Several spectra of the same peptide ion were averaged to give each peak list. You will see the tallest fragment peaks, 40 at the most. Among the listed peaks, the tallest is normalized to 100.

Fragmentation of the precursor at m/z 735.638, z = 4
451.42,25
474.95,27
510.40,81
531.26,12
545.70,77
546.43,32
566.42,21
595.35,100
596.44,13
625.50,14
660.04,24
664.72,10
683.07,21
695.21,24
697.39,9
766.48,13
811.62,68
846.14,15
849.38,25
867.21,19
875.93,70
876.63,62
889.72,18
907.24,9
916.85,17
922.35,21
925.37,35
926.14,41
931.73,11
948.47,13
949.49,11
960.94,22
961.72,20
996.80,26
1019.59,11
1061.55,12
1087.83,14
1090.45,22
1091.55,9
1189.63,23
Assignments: y1 (451.42) | b8 2+ (510.40) | y7 2+ (531.26) | y2 (566.42) | b10 2+ (595.35) | y9 2+ (625.50) | b11 2+ (660.04) | y10 2+ (683.07) | y3 (695.21) | y4 (766.48) | y12 2+ (811.62) | b14 2+ (846.14) | b6 (849.38) | y13 2+ (875.93) | b15 2+ (889.72) | y14 2+ (925.37) | b7 (948.47) | y15 2+ (960.94) | y16 2+ (996.80) | b8 (1019.59) | y7 (1061.55) | b19 2+ (1087.83) | b9 (1090.45) | b9 isotope (1091.55) | b10 (1189.63)
Rank 1: [+304.2054]-ATGTDVVAAVEEQDSTPVVAEDK[+304.2054]
How sure: 99%
Other candidates: n/a
Elemental formula: C111[13C]14H207N31[15N]2O47 | Intensity explained: 65% | Protein: Polyprotein of EF-Ts, chloroplastic (PETs, Q9SZD6) | Protein's organism: Arabidopsis thaliana | Residues the ladder does not order: A1-V6, E12-Q13, P17-V19

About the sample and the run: Organism(s): Arabidopsis thaliana. MS/MS fragmentation: CID. Fragment m/z values are accurate only to about 0.5.